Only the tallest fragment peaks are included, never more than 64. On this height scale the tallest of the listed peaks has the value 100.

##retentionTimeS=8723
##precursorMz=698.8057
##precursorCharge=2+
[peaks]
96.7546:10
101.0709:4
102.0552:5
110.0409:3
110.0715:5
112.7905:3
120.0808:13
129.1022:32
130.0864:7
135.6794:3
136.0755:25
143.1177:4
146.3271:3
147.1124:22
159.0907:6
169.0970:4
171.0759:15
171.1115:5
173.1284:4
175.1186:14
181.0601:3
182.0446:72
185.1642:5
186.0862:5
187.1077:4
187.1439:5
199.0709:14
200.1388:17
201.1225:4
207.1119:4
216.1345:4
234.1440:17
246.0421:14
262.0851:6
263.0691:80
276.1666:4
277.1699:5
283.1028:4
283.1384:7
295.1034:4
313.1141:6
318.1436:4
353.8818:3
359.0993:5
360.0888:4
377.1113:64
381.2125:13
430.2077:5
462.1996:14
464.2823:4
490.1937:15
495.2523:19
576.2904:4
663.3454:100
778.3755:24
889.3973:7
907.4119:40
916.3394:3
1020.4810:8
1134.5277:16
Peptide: DM(+15.99)NLEDPANFSK (99%)
Modified residues: oxidation on M2; Elemental formula: C58H89N15O23S; Monoisotopic mass: 1395.5976 Da; Matched intensity: 66%; Cleavages seen: 9 of 11; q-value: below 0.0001; Protein match: Calcium-transporting ATPase (TRIADDRAFT_28963, B3S4L8); Location: 580-591
Annotated peaks: 147.1124 y1, 234.1440 y2, 381.2125 y3, 495.2523 y4, 663.3454 y6, 778.3755 y7, 907.4119 y8, 1134.5277 y10, 263.0691 b2, 377.1113 b3, 490.1937 b4, 129.1022 y1-H2O, 130.0864 y1-NH3, 216.1345 y2-H2O, 889.3973 y8-H2O, 199.0709 b2-CH4SO, 313.1141 b3-CH4SO, 359.0993 b3-H2O, 360.0888 b3-NH3, 462.1996 a4, 169.0970 int. PA, 186.0862 int. AN, 262.0851 int. M(+15.99)N, 283.1384 int. PAN, 430.2077 int. PANF, 102.0552 imm. E, 120.0808 imm. F

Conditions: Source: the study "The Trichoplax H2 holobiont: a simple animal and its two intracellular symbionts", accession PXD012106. Source organism: Trichoplax sp. H2. Experimental condition: material: whole animals. Protease: trypsin. Spectra from Q Exactive, fragmentation method HCD.